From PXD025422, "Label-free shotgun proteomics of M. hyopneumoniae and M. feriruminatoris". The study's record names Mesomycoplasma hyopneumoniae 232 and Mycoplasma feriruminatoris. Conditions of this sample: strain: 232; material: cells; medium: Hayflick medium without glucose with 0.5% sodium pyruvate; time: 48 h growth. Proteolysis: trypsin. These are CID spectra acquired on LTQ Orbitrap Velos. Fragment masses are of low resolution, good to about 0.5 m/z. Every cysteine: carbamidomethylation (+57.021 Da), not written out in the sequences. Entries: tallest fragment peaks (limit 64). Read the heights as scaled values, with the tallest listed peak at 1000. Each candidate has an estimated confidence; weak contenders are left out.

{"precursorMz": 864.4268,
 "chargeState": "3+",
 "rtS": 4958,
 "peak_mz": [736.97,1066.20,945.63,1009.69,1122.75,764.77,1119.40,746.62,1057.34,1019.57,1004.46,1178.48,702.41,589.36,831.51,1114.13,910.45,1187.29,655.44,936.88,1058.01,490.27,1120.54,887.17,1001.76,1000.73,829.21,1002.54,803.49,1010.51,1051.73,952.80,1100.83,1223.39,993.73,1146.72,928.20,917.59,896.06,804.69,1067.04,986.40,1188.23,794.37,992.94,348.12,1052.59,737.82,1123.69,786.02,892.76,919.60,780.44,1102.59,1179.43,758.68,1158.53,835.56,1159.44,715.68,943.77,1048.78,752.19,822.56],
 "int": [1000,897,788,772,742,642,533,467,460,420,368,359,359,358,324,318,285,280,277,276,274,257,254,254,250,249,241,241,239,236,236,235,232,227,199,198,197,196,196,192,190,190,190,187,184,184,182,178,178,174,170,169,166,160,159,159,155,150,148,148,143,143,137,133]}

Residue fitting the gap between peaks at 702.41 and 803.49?
Gap of 101.08 observed, consistent with residue mass 101.05 for threonine (T).

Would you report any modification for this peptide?
No modification to report.

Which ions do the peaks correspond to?
490.27 = y4; 589.36 = y5; 702.41 = y6; 803.49 = y7; 917.59 = y8; 1004.46 = y9; 1119.40 = y10; 831.51 = y14^2+; 896.06 = y15^2+; 952.80 = y16^2+; 1009.69 = y17^2+; 1066.20 = y18^2+; 1122.75 = y19^2+; 1187.29 = y20^2+; 348.12 = b3; 655.44 = b11^2+; 736.97 = b12^2+; 794.37 = b13^2+; 945.63 = b16^2+; 1051.73 = b18^2+; 1158.53 = b20^2+; 992.94 = b17-H2O^2+; 1120.54 = y10 isotope

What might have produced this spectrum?
FAEILNLEHQNYDSNTIVDVEK [99%]

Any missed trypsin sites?
Missed sites: 0.

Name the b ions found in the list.
b3, b11, b12, b13, b16, b18 and b20.